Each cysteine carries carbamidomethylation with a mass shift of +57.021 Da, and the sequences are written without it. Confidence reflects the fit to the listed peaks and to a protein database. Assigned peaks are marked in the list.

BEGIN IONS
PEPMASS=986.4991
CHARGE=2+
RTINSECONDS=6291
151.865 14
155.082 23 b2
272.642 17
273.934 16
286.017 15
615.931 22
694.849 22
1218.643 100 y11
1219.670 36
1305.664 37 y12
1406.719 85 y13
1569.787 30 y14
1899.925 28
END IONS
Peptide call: GPFTYTSPSNTELSLMVK
How sure: strong
Modifications: none
Elemental formula: C88H138N20O29S
Precursor error: +9.0 ppm
Explained intensity: 62%
Bond coverage: 5 of 17
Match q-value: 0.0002
Organism: Mus musculus
Measured neutral mass: 1970.984 Da

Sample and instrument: The sample derives from Mus musculus. Ten commonly used mouse syngeneic tumor models were characterised by proteomics, alongside genomics and transcriptomics, to compare them with human tumors for immuno-oncology model selection. Cells grown in vitro and tumors grown in immunocompetent strain-matched mice were split into membrane-enriched and soluble fractions. These runs are membrane fractions, one per model. Sample details: strain: F9; tumor type: teratocarcinoma; extract: membrane-enriched fraction. Proteolysis: trypsin. Tandem mass spectra were obtained on Q Exactive by means of HCD fragmentation.